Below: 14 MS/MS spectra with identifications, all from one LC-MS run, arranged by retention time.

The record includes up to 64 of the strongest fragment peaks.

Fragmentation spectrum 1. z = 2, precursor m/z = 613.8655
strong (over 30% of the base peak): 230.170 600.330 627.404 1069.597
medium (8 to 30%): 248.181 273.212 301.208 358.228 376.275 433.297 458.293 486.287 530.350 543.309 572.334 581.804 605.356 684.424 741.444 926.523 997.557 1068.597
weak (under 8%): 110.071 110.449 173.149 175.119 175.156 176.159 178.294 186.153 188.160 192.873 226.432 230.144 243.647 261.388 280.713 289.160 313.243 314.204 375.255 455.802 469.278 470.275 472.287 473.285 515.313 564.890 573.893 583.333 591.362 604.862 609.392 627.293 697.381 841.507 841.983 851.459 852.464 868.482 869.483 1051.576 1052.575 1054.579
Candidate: (tmt)-AGQGGPPGK(tmt) (prob. 99%)
Peak identities:
230.170	cleaved tag
273.212	a1
301.208	b1
314.204	y4²⁺
358.228	b2
376.275	y1
433.297	y2
458.293	a3
486.287	b3
515.313	a4
530.350	y3
543.309	b4
572.334	a5
600.330	b5
604.862	precursor-H2O²⁺
605.356	precursor-NH3²⁺
609.392	y4-H2O
627.404	y4
684.424	y5
697.381	b6
741.444	y6
851.459	b8
926.523	y8

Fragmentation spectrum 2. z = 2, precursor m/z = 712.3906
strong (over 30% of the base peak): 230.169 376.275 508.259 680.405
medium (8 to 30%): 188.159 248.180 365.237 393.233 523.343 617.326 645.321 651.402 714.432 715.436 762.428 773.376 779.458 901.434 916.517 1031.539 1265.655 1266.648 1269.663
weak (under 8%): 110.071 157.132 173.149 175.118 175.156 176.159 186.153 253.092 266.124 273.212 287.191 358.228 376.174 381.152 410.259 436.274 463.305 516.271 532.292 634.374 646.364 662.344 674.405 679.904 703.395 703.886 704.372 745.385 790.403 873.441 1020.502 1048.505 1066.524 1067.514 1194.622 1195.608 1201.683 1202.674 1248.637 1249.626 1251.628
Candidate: (tmt)-YDHQQFK(tmt) (prob. 99%)
Peak identities:
110.071	H immonium
230.169	cleaved tag
253.092	DH internal
266.124	HQ internal
365.237	a1
376.275	y1
381.152	DHQ internal
393.233	b1
508.259	b2
516.271	y6²⁺
523.343	y2
617.326	a3
634.374	y3-NH3
645.321	b3
651.402	y3
745.385	a4
762.428	y4-NH3
773.376	b4
779.458	y4
873.441	a5
901.434	b5
916.517	y5
1020.502	a6
1031.539	y6
1048.505	b6

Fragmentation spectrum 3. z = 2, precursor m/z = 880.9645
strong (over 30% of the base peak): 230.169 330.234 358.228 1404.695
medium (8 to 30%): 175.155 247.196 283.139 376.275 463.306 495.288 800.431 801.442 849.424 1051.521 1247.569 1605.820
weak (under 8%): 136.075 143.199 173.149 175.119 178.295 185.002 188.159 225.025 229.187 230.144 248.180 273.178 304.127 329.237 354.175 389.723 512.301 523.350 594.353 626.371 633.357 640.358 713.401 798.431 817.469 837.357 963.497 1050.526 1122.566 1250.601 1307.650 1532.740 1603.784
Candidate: (tmt)-QPGQASYSSYSK(tmt) (prob. 99%)
Peak identities:
136.075	Y immonium
230.169	cleaved tag
283.139	PGQ internal
330.234	a1
354.175	PGQA internal
358.228	b1
376.275	y1
463.306	y2
512.301	b3
626.371	y3
640.358	b4
713.401	y4
798.431	b6
800.431	y5
963.497	y6
1050.526	y7

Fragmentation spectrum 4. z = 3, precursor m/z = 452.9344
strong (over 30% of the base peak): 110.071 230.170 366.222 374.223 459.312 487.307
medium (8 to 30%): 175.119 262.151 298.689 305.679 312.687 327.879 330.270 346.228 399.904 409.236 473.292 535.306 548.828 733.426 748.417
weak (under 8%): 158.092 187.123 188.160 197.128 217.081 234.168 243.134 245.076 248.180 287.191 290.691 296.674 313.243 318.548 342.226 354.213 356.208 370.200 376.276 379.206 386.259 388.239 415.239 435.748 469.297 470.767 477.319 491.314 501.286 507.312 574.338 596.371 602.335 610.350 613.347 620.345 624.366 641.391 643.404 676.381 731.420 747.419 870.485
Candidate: (tmt)-GSLHK(tmt)DEL (prob. 99%)
Peak identities:
110.071	H immonium
217.081	DE-CO internal
230.170	cleaved tag
243.134	y2-H2O
245.076	DE internal
287.191	b1
312.687	b4²⁺
346.228	a2
356.208	b2-H2O
374.223	b2
435.748	y5²⁺
459.312	a3
469.297	b3-H2O
473.292	K(tmt)D internal
487.307	b3
491.314	b5²⁺
548.828	b6²⁺
596.371	a4
602.335	K(tmt)DE internal
610.350	HK(tmt)D internal
613.347	b7²⁺
624.366	b4
733.426	y4
870.485	y5

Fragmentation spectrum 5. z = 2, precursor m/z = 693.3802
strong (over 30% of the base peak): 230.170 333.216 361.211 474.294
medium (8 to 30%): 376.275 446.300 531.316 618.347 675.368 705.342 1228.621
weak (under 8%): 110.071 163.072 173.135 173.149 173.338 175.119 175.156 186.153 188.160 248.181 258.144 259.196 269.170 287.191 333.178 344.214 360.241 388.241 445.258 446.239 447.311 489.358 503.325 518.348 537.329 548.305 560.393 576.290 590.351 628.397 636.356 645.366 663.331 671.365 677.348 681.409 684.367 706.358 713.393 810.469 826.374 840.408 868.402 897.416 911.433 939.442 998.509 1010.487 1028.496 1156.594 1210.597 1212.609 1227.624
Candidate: (tmt)-GTGMEYAAK(tmt) (prob. 99%)
Peak identities:
230.170	cleaved tag
259.196	a1
287.191	b1
360.241	a2
376.275	y1
388.241	b2
445.258	b3
447.311	y2
518.348	y3
548.305	a4
576.290	b4
677.348	a5
681.409	y4
684.367	precursor-H2O²⁺
705.342	b5
840.408	a6
868.402	b6
939.442	b7
998.509	y7
1010.487	b8

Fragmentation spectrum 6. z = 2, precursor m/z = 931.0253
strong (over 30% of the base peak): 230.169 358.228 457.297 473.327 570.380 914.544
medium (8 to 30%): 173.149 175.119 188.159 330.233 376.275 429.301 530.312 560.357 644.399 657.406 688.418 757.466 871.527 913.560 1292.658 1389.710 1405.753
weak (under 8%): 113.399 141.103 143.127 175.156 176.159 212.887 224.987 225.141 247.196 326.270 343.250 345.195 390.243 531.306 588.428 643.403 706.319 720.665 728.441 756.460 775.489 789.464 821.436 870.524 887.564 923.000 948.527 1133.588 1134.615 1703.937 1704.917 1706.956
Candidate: (tmt)-QVISAGEGTTQSPK(tmt) (prob. 99%)
Peak identities:
230.169	cleaved tag
330.233	a1
358.228	b1
376.275	y1
429.301	a2
457.297	b2
473.327	y2
560.357	y3
570.380	b3
657.406	b4
688.418	y4
728.441	b5
789.464	y5
1133.588	y9

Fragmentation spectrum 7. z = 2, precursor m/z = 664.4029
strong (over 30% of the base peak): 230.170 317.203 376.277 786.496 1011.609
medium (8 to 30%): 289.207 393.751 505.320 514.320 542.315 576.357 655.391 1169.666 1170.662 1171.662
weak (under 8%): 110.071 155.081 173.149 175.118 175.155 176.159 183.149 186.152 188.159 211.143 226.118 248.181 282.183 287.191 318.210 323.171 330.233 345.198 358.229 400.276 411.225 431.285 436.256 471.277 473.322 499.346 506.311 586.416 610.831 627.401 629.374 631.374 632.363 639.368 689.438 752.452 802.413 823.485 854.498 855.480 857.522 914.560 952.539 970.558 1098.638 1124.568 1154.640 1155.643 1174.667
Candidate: (tmt)-SPGAPLAEK(tmt) (prob. 99%)
Peak identities:
155.081	PG internal
183.149	PL-CO internal
211.143	PL internal
226.118	PGA internal
230.170	cleaved tag
282.183	APL internal
289.207	a1
317.203	b1
323.171	PGAP internal
376.277	y1
393.751	y5²⁺
411.225	PLAE internal
436.256	PGAPL internal
471.277	b3
505.320	y2
506.311	y8²⁺
514.320	a4
542.315	b4
576.357	y3
639.368	b5
689.438	y4
752.452	b6
786.496	y5
823.485	b7
857.522	y6
914.560	y7
952.539	b8
1011.609	y8

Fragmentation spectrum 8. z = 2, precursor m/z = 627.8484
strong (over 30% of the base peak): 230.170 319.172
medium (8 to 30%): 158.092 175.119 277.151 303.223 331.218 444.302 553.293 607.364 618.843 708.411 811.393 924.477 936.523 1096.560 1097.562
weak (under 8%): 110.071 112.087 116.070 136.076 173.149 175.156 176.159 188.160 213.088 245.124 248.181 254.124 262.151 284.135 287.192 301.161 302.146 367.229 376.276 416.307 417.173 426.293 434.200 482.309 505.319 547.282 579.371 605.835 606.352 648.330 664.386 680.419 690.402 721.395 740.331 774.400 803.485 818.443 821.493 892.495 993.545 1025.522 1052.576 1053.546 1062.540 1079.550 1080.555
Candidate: (tmt)-TIYTIDGSR (prob. 99%)
Peak identities:
112.087	R-NH3 immonium
136.076	Y immonium
158.092	y1-NH3
175.119	y1
230.170	cleaved tag
245.124	y2-NH3
262.151	y2
301.161	y3-H2O
302.146	y3-NH3
303.223	a1
319.172	y3
331.218	b1
416.307	a2
417.173	y4-NH3
426.293	b2-H2O
434.200	y4
444.302	b2
547.282	y5
579.371	a3
607.364	b3
618.843	precursor-H2O²⁺
648.330	y6
680.419	a4
690.402	b4-H2O
708.411	b4
803.485	b5-H2O
811.393	y7
821.493	b5
924.477	y8
936.523	b6
993.545	b7

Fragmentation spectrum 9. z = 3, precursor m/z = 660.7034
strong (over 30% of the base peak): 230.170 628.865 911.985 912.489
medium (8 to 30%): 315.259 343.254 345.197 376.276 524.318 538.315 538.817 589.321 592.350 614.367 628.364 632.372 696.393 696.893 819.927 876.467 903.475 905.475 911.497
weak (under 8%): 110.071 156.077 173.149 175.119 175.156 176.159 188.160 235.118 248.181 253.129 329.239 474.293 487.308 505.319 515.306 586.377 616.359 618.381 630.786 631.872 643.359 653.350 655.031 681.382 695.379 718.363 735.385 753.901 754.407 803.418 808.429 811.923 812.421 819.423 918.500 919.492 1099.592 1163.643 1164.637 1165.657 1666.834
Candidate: (tmt)-LMDEK(tmt)PSESEK(tmt) (prob. 99%)
Peak identities:
230.170	cleaved tag
315.259	a1
343.254	b1
376.276	y1
474.293	b2
487.308	y2-H2O
505.319	y2
538.315	b5²⁺
538.817	b5²⁺ M+1
589.321	b3
592.350	y3
631.872	y7²⁺
655.031	precursor-NH3³⁺
696.393	y8²⁺
696.893	y8²⁺ M+1
718.363	b4
753.901	y9²⁺
754.407	y9²⁺ M+1
808.429	y5
819.423	y10²⁺
905.475	y6

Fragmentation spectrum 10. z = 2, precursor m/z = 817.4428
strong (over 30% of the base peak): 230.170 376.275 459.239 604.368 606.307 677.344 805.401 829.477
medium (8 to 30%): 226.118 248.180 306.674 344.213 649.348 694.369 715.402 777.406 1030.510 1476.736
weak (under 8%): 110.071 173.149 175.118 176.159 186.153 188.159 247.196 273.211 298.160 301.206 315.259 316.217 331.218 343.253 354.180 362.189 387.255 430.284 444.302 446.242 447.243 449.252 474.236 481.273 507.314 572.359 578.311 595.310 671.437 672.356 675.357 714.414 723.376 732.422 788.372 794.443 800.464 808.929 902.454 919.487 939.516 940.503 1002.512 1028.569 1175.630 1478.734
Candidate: (tmt)-NDFAQPQPMK(tmt) (prob. 99%)
Peak identities:
226.118	QP internal
230.170	cleaved tag
316.217	a1
344.213	b1
376.275	y1
459.239	b2
507.314	y2
578.311	a3
604.368	y3
606.307	b3
649.348	a4
677.344	b4
714.414	y4-H2O
715.402	y4-NH3
732.422	y4
777.406	a5
788.372	b5-NH3
805.401	b5
808.929	precursor-NH3²⁺
829.477	y5
902.454	b6
940.503	y6-NH3
1002.512	a7
1028.569	y7
1030.510	b7
1175.630	y8

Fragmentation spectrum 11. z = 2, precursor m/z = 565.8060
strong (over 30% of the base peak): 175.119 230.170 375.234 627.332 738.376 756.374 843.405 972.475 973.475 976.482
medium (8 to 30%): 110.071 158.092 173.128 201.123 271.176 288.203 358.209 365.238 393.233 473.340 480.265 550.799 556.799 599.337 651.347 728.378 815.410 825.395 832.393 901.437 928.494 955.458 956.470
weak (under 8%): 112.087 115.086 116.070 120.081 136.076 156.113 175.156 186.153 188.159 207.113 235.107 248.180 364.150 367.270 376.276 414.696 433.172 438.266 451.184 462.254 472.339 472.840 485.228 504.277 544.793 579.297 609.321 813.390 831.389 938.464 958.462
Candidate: (tmt)-YSFESIR (prob. 99%)
Peak identities:
112.087	R-NH3 immonium
120.081	F immonium
136.076	Y immonium
158.092	y1-NH3
173.128	SI-CO internal
175.119	y1
201.123	SI internal
207.113	SF-CO internal
230.170	cleaved tag
235.107	SF internal
271.176	y2-NH3
288.203	y2
358.209	y3-NH3
364.150	SFE internal
365.238	a1
375.234	y3
393.233	b1
451.184	SFES internal
462.254	b2-H2O
480.265	b2
504.277	y4
556.799	precursor-H2O²⁺
599.337	a3
609.321	b3-H2O
627.332	b3
651.347	y5
728.378	a4
738.376	y6
756.374	b4
815.410	a5
825.395	b5-H2O
843.405	b5

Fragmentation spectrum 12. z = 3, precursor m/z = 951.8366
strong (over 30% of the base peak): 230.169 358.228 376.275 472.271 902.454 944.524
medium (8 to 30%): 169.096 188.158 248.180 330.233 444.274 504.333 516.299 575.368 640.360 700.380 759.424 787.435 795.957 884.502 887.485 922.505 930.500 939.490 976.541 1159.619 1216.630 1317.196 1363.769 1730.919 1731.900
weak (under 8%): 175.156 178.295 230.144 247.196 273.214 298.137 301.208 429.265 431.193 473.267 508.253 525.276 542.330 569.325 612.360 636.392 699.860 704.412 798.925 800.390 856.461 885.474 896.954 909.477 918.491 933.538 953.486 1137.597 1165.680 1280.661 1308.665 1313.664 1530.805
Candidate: (tmt)-QNPAFDPAEARPTPALPM(ox)EAQK(tmt) (prob. 99%)
Peak identities:
230.169	cleaved tag
298.137	PAE internal
330.233	a1
358.228	b1
376.275	y1
431.193	PAFD internal
444.274	a2
472.271	b2
504.333	y2
525.276	PAEAR internal
569.325	b3
575.368	y3
640.360	b4
704.412	y4
787.435	b5
884.502	y6-CH4SO
896.954	b15²⁺
902.454	b6
930.500	precursor-CH4SO³⁺
1165.680	y9-CH4SO
1363.769	y11-CH4SO

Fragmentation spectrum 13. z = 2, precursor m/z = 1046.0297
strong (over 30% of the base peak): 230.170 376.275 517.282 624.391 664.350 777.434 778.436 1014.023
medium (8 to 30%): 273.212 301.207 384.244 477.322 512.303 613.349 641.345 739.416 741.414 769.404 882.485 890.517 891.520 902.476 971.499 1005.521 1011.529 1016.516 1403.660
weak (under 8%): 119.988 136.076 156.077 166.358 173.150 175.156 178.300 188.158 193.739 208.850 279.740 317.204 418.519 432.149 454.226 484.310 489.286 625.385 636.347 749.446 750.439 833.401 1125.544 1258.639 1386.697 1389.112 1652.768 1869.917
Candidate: (tmt)-AM(ox)QEQLENYDFTK(tmt) (prob. 99%)
Peak identities:
136.076	Y immonium
230.170	cleaved tag
273.212	a1
301.207	b1
376.275	y1
384.244	b2-CH4SO
477.322	y2
512.303	b3-CH4SO
624.391	y3
641.345	b4-CH4SO
739.416	y4
769.404	b5-CH4SO
833.401	b5
882.485	b6-CH4SO
902.476	y5
1011.529	b7-CH4SO
1014.023	precursor-CH4SO²⁺
1016.516	y6
1258.639	y8
1386.697	y9
1403.660	b10-CH4SO

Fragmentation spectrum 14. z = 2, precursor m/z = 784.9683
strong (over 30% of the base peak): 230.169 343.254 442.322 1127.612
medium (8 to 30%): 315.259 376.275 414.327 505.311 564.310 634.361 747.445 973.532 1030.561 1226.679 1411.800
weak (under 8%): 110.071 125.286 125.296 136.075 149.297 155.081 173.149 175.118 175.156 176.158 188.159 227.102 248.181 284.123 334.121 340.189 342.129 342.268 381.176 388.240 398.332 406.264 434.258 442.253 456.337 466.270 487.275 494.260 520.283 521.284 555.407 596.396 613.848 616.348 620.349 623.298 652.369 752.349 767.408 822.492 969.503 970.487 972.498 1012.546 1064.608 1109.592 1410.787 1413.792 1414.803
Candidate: (tmt)-LVPGPELEEK(tmt) (prob. 99%)
Peak identities:
155.081	PG internal
227.102	PE internal
230.169	cleaved tag
284.123	GPE internal
315.259	a1
340.189	PEL internal
343.254	b1
376.275	y1
381.176	PGPE internal
414.327	a2
442.322	b2
487.275	y6²⁺
494.260	PGPEL internal
564.310	y8²⁺
596.396	b4
613.848	y9²⁺
616.348	y3-H2O
634.361	y3
747.445	y4
822.492	b6
973.532	y6
1012.546	y7-H2O
1030.561	y7
1064.608	b8
1127.612	y8
1226.679	y9

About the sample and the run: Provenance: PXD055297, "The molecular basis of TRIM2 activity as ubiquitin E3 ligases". Organisms in this study: Homo sapiens and Mus musculus. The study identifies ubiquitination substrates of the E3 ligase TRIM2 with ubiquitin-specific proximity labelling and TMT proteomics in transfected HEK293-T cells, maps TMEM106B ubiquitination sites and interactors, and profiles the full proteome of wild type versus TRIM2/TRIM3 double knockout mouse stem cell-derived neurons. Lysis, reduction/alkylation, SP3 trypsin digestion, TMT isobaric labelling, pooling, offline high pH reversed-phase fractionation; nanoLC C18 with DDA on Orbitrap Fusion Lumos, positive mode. Conditions of this sample: method: TMT isobaric labelling, high pH reversed-phase fractionation, nanoLC-MS/MS DDA; fraction: fraction 11. Proteins were cut into peptides with trypsin. Fragmented by HCD.